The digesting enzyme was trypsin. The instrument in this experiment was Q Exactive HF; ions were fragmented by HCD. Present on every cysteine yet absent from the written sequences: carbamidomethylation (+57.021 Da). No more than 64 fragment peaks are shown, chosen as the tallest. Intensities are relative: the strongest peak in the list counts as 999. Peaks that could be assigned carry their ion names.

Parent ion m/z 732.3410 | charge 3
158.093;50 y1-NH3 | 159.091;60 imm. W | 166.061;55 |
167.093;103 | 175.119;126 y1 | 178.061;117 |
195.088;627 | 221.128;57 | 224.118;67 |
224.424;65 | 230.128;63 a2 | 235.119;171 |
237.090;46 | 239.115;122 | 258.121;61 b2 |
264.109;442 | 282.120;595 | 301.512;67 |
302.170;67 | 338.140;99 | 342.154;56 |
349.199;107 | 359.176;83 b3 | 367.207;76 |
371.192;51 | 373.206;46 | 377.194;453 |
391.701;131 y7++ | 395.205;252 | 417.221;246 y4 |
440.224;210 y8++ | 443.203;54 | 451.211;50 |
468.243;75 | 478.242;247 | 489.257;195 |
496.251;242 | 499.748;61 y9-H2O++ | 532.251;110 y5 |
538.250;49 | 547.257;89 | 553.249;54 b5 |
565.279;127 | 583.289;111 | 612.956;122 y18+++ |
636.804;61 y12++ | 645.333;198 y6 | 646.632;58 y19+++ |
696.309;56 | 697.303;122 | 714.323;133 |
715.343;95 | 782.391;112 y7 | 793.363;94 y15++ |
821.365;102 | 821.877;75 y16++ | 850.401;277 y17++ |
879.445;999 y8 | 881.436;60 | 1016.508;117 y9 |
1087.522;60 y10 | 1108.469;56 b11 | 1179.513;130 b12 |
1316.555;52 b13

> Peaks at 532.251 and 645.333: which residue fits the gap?
The gap equals 113.082 and corresponds to leucine or isoleucine (L/I), which has a residue mass of 113.084.

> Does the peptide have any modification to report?
No modification to report.

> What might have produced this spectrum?
- WATHGGPTDANAHPHLDNAGR (90%)